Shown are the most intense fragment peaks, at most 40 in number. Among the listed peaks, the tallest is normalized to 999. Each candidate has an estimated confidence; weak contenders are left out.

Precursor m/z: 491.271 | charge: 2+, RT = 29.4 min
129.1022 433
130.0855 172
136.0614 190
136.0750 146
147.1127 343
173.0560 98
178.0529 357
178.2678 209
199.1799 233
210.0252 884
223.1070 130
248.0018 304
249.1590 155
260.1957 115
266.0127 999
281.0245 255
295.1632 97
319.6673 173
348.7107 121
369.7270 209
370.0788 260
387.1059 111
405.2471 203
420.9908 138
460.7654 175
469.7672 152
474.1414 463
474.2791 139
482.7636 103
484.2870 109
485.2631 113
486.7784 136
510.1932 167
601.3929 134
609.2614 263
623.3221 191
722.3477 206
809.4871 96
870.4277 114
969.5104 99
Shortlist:
1) [Carbamyl]-EAHEVILK 0.90
Formula: C43H72N12O14
Intensity explained: 28%
Cleavages seen: 7 of 7
From protein: Glutathione S-transferase theta-1 (Gstt1, Q64471)
Taxon: Mus musculus
Observed mass: 980.527 Da
Stretches of unproven order: none
Interpreted peaks:
129.1022 433 y1-H2O+
130.0855 172 y1-NH3+
136.0614 190 ?
136.0750 146 ?
147.1127 343 y1+
173.0560 98 b1+
178.0529 357 ?
178.2678 209 ?
199.1799 233 ?
210.0252 884 ?
223.1070 130 ?
248.0018 304 ?
249.1590 155 ?
260.1957 115 y2+
266.0127 999 ?
281.0245 255 ?
295.1632 97 ?
319.6673 173 ?
348.7107 121 ?
369.7270 209 y6++
370.0788 260 ?
387.1059 111 ?
405.2471 203 y7++
420.9908 138 ?
460.7654 175 ?
469.7672 152 ?
474.1414 463 ?
474.2791 139 ?
482.7636 103 parent-NH3++
484.2870 109 ?
485.2631 113 ?
486.7784 136 ?
510.1932 167 b4+
601.3929 134 y5+
609.2614 263 b5+
623.3221 191 ?
722.3477 206 b6+
809.4871 96 y7+
870.4277 114 ?
969.5104 99 ?

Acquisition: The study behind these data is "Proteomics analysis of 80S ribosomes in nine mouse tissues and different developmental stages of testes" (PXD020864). The sample was sourced from Mus musculus. The study profiles the protein composition of 80S monosomes purified from nine adult mouse tissues to look for tissue-specific ribosome heterogeneity. It also profiles testes at 1, 2, 3 and 4 weeks after birth to follow ribosome composition during testis development. Sample details: material: liver; time: adult; extract: 80S ribosome (monosome) proteins. Protease: trypsin. Data were collected with HCD fragmentation on Orbitrap Fusion Lumos.